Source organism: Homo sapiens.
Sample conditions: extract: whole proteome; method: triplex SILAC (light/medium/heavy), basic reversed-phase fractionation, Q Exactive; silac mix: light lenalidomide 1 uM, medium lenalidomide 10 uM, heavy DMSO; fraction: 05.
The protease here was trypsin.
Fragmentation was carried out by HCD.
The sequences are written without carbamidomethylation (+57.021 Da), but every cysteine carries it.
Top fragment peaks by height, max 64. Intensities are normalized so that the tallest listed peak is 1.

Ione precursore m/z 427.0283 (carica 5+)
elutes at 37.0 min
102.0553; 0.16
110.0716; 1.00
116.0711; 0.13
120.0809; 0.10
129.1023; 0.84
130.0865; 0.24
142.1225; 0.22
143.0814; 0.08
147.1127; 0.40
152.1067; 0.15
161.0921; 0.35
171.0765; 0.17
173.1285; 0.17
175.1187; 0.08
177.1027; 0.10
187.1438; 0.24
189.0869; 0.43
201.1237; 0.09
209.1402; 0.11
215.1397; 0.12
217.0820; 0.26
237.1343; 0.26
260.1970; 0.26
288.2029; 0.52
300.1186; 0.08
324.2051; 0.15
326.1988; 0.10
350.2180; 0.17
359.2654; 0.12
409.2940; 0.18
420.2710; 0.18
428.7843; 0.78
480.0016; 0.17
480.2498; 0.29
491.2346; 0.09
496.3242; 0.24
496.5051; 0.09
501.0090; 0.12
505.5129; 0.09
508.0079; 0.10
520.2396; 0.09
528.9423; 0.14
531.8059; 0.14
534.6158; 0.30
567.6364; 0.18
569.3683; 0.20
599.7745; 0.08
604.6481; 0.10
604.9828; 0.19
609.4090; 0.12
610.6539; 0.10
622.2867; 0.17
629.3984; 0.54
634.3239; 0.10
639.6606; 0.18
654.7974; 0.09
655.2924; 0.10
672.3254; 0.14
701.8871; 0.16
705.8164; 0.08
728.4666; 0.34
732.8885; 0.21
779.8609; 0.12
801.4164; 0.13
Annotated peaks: {"147.11": "y1", "260.20": "y2", "359.27": "y3", "496.32": "y4", "609.41": "y5", "531.81": "y9^2", "732.89": "y12^2", "801.42": "y13^2", "534.62": "y13^3", "567.64": "y14^3", "610.65": "y15^3", "639.66": "y16^3", "215.14": "b2", "129.10": "y1-H2O", "130.09": "y1-NH3", "187.14": "a2", "350.22": "internal LHV", "102.06": "E immonium", "110.07": "H immonium"}
Plausible peptides:
- LTSEVHMRDPNNQLHVIK - confident, 99%
Elemental formula: C91H151N29O28S
Precursor mass error: +2.2 ppm
Matched intensity: 38%
Backbone bonds with an ion: 11 of 17
Protein: Trafficking protein particle complex subunit 8 (TRAPPC8, Q9Y2L5)
Location: 49-66